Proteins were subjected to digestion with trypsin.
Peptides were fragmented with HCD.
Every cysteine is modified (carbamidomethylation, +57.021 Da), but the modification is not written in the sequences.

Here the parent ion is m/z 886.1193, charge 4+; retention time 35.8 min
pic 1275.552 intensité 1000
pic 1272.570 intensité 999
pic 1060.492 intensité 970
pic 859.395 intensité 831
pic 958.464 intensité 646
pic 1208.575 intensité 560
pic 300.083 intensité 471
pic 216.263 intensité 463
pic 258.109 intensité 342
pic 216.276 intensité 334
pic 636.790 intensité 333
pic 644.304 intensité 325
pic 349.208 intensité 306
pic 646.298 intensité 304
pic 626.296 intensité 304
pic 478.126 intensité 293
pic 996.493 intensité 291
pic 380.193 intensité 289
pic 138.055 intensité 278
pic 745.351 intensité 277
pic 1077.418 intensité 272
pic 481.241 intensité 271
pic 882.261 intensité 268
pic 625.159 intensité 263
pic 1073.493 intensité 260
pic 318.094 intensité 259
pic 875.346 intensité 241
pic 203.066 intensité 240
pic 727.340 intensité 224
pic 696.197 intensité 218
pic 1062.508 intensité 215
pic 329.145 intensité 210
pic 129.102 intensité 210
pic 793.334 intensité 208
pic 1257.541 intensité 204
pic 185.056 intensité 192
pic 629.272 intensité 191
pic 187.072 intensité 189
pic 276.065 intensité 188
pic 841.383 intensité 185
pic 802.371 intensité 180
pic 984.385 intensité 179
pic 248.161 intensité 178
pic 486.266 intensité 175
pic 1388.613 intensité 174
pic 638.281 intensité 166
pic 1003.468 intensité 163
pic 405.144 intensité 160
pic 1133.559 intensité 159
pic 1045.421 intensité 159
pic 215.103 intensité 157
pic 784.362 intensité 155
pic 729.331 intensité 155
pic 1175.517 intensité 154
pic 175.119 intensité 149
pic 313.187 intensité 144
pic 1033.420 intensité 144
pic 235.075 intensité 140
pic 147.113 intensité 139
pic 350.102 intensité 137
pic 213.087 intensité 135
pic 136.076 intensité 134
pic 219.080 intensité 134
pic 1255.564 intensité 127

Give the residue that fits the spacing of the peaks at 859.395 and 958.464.
It works out to 99.069, which fits valine (V) (residue mass 99.068).

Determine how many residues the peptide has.
32 residues.

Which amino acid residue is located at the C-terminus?
Lysine, i.e. K.

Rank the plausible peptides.
IEHTYTGGVDSDLGEAM[+15.9949]SDCDPDGPLM[+15.9949]CHTTK (prob. 0.99)

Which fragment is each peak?
1275.552 -> b12 | 1272.570 -> y11 | 1060.492 -> y9 | 859.395 -> b8 | 958.464 -> b9 | 1208.575 -> y11-CH4SO | 300.083 -> int(DSD-H2O) | 258.109 -> int(GEA) | 636.790 -> y11^2 | 644.304 -> b5 | 349.208 -> y3 | 646.298 -> y5 | 626.296 -> b5-H2O | 478.126 -> int(SDCD) | 996.493 -> y9-CH4SO | 380.193 -> b3 | 745.351 -> b6 | 1077.418 -> y19^2 | 481.241 -> b4 | 1073.493 -> b10 | 318.094 -> int(DSD) | 875.346 -> y15^2 | 203.066 -> int(DS) | 727.340 -> b6-H2O | 329.145 -> int(GGVD) | 129.102 -> y1-H2O | 793.334 -> y6 | 1257.541 -> b12-H2O | 185.056 -> int(DS-H2O) | 629.272 -> y5-NH3 | 187.072 -> int(GE) | 276.065 -> int(DC) | 841.383 -> b8-H2O | 802.371 -> b7 | 984.385 -> y17^2 | 248.161 -> y2 | 486.266 -> y4 | 638.281 -> b12^2 | 1003.468 -> y8 | 405.144 -> int(GEAM[+15.9949]) | 1045.421 -> y19-CH4SO^2 | 215.103 -> int(VD) | 784.362 -> b7-H2O | 729.331 -> y6-CH4SO | 1175.517 -> y10 | 235.075 -> int(M[+15.9949]S) | 147.113 -> y1 | 350.102 -> int(M[+15.9949]SD) | 213.087 -> int(DP) | 136.076 -> imm Y | 219.080 -> int(AM[+15.9949])

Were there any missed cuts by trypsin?
None present.

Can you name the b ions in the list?
b3, b4, b5, b6, b7, b8, b9, b10 and b12.